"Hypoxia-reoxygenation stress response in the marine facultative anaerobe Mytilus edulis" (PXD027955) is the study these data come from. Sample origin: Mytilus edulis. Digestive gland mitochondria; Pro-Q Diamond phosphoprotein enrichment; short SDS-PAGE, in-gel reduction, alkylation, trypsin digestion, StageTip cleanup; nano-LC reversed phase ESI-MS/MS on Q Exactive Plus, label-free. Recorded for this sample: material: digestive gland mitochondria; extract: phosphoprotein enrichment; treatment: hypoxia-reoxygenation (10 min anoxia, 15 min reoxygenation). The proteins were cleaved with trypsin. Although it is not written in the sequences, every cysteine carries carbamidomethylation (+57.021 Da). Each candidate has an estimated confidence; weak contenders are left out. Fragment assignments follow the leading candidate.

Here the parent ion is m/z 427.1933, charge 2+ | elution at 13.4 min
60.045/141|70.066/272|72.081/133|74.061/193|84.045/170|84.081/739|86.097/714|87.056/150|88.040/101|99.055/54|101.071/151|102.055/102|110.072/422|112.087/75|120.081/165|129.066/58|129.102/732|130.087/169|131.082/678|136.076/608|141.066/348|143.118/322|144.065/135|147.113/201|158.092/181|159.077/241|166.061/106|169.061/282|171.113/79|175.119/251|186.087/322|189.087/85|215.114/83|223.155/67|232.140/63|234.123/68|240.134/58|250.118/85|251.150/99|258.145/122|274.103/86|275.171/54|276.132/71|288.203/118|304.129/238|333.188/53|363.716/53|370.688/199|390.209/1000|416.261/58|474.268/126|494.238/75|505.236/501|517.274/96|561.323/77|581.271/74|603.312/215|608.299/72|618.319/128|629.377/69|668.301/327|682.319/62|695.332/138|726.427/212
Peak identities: 175.119: y1; 232.140: y2; 333.188: y3; 390.209: y4; 505.236: y5; 668.301: y6; 186.087: b2; 215.114: y2-NH3; 169.061: b2-NH3; 158.092: a2; 274.103: internal DGT; 74.061: immonium T; 87.056: immonium N; 88.040: immonium D; 112.087: immonium R-NH3; 136.076: immonium Y
Proposed sequence: ANYDGTGR
Confidence in the match: 0.99
Formula: C34H52N12O14; Calculated monoisotopic mass: 852.3726 Da; Mass error: -0.6 ppm; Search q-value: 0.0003; Precursor neutral mass: 852.372 Da